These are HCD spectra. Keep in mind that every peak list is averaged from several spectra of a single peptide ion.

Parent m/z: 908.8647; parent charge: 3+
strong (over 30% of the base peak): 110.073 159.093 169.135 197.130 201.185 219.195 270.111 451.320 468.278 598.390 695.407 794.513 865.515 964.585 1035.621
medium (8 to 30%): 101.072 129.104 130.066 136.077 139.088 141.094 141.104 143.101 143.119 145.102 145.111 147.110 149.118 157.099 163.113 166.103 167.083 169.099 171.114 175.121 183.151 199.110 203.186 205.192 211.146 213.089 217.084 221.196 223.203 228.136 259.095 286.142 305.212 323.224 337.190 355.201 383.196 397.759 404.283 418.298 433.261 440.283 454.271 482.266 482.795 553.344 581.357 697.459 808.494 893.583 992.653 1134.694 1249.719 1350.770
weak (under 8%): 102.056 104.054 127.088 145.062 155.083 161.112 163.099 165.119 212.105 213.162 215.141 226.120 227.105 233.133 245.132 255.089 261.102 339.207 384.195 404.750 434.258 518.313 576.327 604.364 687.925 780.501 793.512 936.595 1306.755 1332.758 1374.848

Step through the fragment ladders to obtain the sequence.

The precursor at m/z 908.8647 with charge 3+ has a neutral mass of 2723.572 Da.

Starting from water plus a proton (19.018), the y series reads from the C-terminus:
y1 451.320: +432.302 = K(+304.21)
y2 598.390: +147.070 = F
y3 697.459: +99.069 = V
y4 794.513: +97.054 = P
y5 893.583: +99.070 = V
y6 992.653: +99.070 = V
y? 1374.848: +382.195 = residues left unassigned
What is left from the last y ion to MH+: 1349.73 = residues left unassigned

b series (read from the N-terminus; start 1.007, a proton):
b1 468.278: +467.271 = Y with the terminal +304.21
b2 581.357: +113.079 = L/I
b3 695.407: +114.050 = N
b4 808.494: +113.087 = L/I
b5 865.515: +57.021 = G
b6 964.585: +99.070 = V
b7 1035.621: +71.036 = A
b8 1134.694: +99.073 = V
b9 1249.719: +115.025 = D
b10 1350.770: +101.051 = T

These singly charged ions give only part of the sequence: (itraq8)-YLNLGVAVDT<382.195>VVPVFK(itraq8). Any L could be I.

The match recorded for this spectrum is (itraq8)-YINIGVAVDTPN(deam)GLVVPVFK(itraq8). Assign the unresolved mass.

382.195 = PN(deam)GL (calculated 382.185)
The whole peptide comes to 2723.572 Da, against 2723.572 measured.

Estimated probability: 99%
Peaks accounted for:
794.513 y4
451.320 y1
865.515 b5
695.407 b3
598.390 y2
468.278 b1
270.111 int(PN(deam)G)
964.585 b6
1035.621 b7
305.212 whole tag
581.357 b2
808.494 b4
383.196 int(PN(deam)GL)
482.266 int(PN(deam)GLV)
893.583 y5
136.077 imm(Y)
1249.719 b9
1134.694 b8
440.283 a1
1350.770 b10
286.142 int(AVD)
228.136 int(GVA)
397.759 y4++
992.653 y6
697.459 y3
687.925 y10++
1332.758 b10-H2O
1374.848 y10
780.501 a4
936.595 a6
384.195 int(PN(deam)GL) 13C